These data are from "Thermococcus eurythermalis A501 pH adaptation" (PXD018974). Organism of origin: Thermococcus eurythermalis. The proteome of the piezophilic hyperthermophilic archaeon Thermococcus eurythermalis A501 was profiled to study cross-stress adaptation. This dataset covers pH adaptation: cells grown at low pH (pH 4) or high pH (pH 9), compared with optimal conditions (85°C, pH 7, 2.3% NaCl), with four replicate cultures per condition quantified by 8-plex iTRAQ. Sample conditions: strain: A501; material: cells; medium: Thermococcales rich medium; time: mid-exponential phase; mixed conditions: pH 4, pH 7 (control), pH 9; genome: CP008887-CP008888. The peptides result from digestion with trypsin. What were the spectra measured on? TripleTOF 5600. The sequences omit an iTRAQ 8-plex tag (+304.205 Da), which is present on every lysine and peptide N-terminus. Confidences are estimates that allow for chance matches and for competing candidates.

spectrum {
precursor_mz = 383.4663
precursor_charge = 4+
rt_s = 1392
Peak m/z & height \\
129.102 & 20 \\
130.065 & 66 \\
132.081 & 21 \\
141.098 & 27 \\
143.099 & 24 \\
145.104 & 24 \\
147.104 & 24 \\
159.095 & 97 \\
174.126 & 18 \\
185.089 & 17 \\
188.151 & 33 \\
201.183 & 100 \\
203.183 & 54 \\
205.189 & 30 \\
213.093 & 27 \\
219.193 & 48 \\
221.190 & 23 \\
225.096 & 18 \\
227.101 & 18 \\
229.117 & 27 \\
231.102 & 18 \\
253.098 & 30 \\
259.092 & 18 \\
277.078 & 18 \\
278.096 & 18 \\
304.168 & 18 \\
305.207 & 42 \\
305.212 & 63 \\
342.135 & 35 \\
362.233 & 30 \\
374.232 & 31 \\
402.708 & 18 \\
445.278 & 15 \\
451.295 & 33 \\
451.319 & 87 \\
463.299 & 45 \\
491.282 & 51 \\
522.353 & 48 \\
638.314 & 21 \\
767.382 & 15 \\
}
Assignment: WM[Oxidation]EELAK
Confidence in the match: 99%
Modified residues: oxidation on M2; Elemental formula: C55[13C]14H111N15[15N]2O19S; Calculated monoisotopic mass: 1529.8373 Da; Bonds covered: 5 of 6; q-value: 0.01; Source protein: Peptidase M42 (TEU_11085, A0A097QWK7); Residues: 271-277; Protein's organism: Thermococcus eurythermalis; Residues whose order the peaks leave open: E4-L5
Peaks accounted for: y(1) 451.319, y(2) 522.353, b(1) 491.282, b(2) 638.314, b(3) 767.382, y(4)-17(2+) 374.232, a(1) 463.299, tag ion 305.212